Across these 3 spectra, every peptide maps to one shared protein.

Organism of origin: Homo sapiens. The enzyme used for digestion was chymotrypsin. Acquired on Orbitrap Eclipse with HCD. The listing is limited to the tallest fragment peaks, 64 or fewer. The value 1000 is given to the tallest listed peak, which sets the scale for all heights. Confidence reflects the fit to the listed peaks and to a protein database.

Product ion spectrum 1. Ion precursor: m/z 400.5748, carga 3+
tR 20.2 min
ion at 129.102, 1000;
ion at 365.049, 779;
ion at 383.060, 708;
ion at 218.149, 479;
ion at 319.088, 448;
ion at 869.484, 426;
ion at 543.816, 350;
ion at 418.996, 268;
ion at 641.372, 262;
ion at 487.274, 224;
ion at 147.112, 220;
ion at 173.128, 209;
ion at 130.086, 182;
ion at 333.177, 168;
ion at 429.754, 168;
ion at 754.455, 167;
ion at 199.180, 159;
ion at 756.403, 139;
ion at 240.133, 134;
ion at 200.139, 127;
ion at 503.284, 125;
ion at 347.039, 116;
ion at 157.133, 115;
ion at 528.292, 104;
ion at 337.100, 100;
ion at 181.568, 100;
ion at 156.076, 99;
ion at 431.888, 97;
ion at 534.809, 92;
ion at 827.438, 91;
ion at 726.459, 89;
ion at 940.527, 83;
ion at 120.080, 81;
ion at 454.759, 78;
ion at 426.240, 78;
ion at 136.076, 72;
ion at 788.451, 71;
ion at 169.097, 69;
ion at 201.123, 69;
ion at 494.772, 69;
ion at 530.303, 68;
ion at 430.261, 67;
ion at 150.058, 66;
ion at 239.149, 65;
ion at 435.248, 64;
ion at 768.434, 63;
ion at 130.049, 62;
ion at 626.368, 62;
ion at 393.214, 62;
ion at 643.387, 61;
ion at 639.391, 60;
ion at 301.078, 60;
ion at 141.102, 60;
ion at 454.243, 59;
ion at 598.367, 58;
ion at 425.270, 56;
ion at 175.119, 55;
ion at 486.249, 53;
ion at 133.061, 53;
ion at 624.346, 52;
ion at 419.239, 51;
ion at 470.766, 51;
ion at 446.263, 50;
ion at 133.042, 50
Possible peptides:
#1 LLDRGAKIDAK - confident
Peak labels: 129.102 y1-H2O; 218.149 y2; 543.816 y10^2+; 487.274 y9^2+; 147.112 y1; 130.086 y1-NH3; 333.177 y3; 754.455 b7; 199.180 a2; 200.139 y2-H2O; 534.809 y10-H2O^2+; 726.459 a7; 201.123 y2-NH3; 425.270 b8-H2O^2+; 446.263 y4

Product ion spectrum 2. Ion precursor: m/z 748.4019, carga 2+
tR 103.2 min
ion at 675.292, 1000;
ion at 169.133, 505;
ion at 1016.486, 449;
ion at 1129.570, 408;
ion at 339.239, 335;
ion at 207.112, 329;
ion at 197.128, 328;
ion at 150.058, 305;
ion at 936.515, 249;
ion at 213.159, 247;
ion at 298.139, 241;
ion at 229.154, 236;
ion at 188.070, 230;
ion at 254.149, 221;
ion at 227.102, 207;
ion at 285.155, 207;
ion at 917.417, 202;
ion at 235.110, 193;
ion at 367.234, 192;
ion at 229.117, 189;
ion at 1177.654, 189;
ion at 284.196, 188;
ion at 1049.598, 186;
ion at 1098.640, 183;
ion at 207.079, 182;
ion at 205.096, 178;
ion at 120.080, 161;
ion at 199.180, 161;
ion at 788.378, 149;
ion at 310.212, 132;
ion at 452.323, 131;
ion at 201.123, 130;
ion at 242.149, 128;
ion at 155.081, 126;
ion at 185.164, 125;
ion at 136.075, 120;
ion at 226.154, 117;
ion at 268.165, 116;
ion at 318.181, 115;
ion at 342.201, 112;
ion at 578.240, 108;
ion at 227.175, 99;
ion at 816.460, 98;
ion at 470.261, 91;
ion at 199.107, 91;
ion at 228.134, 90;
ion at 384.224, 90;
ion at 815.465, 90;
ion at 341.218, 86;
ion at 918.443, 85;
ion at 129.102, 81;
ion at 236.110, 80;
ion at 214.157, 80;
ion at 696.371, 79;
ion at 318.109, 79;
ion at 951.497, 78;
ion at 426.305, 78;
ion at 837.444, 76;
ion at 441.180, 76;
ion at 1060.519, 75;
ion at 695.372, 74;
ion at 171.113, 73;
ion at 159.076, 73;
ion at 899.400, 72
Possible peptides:
#1 LGPVIVEIPHFGSM - confident
Peak labels: 675.292 y6; 1016.486 y9; 1129.570 y10; 339.239 a4; 150.058 y1; 254.149 int(GPV); 917.417 y8; 367.234 b4; 120.080 immonium F; 788.378 y7; 310.212 int(PVI); 268.165 b3; 342.201 int(IVE); 578.240 y5; 441.180 y4; 171.113 b2; 899.400 y8-H2O

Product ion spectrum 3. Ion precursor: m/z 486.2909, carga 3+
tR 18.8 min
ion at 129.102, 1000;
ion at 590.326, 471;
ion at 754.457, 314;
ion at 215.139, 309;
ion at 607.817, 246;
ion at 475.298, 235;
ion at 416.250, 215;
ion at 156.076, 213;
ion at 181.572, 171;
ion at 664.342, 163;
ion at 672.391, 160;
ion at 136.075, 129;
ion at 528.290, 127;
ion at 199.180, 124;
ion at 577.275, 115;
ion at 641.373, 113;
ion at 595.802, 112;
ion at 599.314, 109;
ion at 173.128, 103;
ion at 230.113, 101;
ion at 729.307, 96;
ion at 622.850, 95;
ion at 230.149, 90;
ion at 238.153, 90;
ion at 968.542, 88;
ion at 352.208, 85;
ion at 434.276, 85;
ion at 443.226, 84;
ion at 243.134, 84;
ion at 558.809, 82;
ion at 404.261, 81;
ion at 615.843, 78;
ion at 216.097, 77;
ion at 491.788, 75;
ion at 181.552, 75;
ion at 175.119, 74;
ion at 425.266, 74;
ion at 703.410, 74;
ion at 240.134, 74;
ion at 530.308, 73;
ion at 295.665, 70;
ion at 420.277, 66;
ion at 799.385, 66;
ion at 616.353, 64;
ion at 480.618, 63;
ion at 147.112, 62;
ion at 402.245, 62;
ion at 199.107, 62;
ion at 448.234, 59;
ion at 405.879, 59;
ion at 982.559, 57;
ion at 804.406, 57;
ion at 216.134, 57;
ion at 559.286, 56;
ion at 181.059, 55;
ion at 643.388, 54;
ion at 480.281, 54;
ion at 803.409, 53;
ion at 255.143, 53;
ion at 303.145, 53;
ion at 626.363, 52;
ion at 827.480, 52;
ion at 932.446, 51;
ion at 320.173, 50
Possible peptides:
#1 LLDRGAKIDAKTR - confident
Peak labels: 590.326 y5; 754.457 b7; 475.298 y4; 416.250 y7^2+; 672.391 y12^2+; 199.180 a2; 238.153 y4^2+; 352.208 y6^2+; 434.276 b8^2+; 404.261 y3; 615.843 y11^2+; 491.788 b9^2+; 175.119 y1; 425.266 b8-H2O^2+; 703.410 y6; 295.665 y5^2+; 480.618 precursor-NH3^3+; 982.559 b9; 480.281 y9^2+; 626.363 b6

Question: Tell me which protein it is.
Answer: Ankyrin-3 (ANK3, Q12955).